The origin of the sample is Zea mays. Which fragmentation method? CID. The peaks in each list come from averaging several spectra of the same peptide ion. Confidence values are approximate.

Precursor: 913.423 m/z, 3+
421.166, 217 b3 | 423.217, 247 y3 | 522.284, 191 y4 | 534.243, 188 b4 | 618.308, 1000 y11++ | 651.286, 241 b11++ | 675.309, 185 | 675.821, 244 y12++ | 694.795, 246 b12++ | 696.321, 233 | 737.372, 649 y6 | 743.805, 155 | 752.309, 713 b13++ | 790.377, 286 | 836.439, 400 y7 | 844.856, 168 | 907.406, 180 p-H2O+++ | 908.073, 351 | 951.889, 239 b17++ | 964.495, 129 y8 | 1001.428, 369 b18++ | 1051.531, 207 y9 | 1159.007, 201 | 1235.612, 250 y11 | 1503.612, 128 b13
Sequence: YEQIQQHASSESDPSSQVSQVFEK
Chance of being right: 99%
Mods: none
Chemical formula: C116H176N32O45
Calculated mass: 2737.2467 Da
Cleavages seen: 11 of 23
Residues the ladder does not order: Y1-Q3, Q5-E11, P14-S15, S19-Q20, F22-K24